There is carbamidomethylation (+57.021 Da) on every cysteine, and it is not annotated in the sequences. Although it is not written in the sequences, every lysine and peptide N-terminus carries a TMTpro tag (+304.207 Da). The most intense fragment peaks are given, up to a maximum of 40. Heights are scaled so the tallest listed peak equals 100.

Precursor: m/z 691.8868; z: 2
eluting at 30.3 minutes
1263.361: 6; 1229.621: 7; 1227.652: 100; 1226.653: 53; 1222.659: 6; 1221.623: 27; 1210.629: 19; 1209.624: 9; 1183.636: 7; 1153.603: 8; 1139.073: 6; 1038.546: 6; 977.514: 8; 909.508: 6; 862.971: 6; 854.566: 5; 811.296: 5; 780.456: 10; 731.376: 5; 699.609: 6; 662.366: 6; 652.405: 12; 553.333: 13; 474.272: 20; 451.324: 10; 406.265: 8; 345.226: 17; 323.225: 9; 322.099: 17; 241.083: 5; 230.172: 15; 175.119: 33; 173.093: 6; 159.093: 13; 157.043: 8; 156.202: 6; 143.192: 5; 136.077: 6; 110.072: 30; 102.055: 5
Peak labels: 175.119 is y1 +R | 345.226 is y3 +AV | 474.272 is y4 +E | 731.376 is y6 +QE | 977.514 is y8 +FV | 406.265 is b1 +T | 553.333 is b2 +F | 652.405 is b3 +V | 780.456 is b4 +Q | 909.508 is b5 +E | 1038.546 is b6 +E | 102.055 is imm E
Interpretation: TFVQEEAVR (near certain, 99%)
Modified residues: only the fixed ones; Monoisotopic mass: 1381.7526 Da; Share of listed intensity explained: 26%; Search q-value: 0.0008

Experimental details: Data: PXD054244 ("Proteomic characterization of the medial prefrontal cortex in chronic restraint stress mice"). Taxon: Mus musculus. Experimental condition: material: medial prefrontal cortex. Digest: trypsin. Instrument used: Orbitrap Fusion Lumos.